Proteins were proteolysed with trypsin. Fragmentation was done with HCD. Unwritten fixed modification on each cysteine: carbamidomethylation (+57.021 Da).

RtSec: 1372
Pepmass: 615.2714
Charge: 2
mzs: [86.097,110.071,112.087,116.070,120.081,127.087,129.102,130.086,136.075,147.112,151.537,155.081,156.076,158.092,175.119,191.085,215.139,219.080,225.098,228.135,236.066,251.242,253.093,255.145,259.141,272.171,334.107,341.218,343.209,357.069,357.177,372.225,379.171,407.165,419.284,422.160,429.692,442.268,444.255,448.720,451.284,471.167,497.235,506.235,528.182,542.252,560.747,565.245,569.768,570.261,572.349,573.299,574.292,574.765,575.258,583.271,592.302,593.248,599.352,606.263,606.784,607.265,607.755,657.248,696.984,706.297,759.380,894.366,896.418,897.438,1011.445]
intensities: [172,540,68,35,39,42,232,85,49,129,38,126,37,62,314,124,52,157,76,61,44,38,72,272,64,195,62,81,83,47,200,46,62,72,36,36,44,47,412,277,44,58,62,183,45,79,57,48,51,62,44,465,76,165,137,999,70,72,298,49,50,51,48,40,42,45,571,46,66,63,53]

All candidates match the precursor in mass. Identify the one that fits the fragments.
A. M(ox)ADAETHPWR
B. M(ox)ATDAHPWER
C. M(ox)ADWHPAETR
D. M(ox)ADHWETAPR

D, that is, M(ox)ADHWETAPR. The b and y ion matches total 6 for A, 4 for B, 8 for C and 12 for D.

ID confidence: 0.99
Interpreted peaks: 110.071 = immonium H | 112.087 = immonium R-NH3 | 155.081 = b2-CH4SO | 158.092 = y1-NH3 | 175.119 = y1 | 191.085 = a2 | 219.080 = b2 | 225.098 = int DH-CO | 253.093 = int DH | 255.145 = y2-NH3 | 272.171 = y2 | 334.107 = b3 | 343.209 = y3 | 407.165 = b4-CH4SO | 444.255 = y4 | 448.720 = y7(2+) | 471.167 = b4 | 497.235 = y8-H2O(2+) | 506.235 = y8(2+) | 573.299 = y5 | 583.271 = p-CH4SO(2+) | 593.248 = b5-CH4SO | 606.263 = p-H2O(2+) | 657.248 = b5 | 759.380 = y6